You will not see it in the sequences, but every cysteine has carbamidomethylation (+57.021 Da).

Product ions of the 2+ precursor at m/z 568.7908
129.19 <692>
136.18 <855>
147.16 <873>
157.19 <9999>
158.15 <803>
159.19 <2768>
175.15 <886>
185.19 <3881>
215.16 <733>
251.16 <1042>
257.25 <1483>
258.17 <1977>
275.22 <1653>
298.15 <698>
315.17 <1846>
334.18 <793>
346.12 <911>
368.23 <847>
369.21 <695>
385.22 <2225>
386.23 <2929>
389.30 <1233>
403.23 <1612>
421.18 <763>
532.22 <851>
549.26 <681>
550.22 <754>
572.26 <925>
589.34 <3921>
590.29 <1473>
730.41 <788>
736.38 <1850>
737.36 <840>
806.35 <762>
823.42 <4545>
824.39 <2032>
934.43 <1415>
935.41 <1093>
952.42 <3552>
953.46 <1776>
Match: ALESFWQQK
Estimated confidence: 0.99
Elemental formula: C53H77N13O15
Calculated monoisotopic mass: 1135.5662 Da
Bond coverage: 7 of 8
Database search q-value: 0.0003
Observed mass: 1135.567 Da
Explained peaks: 157.19: a(2), 823.42: y(6), 589.34: y(4), 185.19: b(2), 952.42: y(7), 386.23: y(3)-NH3, 159.19: imm. W, 385.22: y(3)-H2O, 824.39: y(6) isotope, 258.17: y(2)-NH3, 736.38: y(5), 953.46: y(7) isotope, 275.22: y(2), 403.23: y(3), 257.25: y(2)-H2O, 590.29: y(4) isotope, 934.43: y(7)-H2O, 572.26: y(4)-NH3, 147.16: y(1), 737.36: y(5) isotope, 806.35: y(6)-NH3, 129.19: y(1)-H2O

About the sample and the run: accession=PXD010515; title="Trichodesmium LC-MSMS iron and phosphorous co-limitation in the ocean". Sample source (organism): Trichodesmium erythraeum IMS101. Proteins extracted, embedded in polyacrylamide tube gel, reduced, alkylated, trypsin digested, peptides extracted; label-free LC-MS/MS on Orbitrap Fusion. Recorded for this sample: strain: IMS101. Protease for the digest: trypsin. Acquisition was done on Orbitrap Fusion. Fragment tolerance: 0.5 m/z.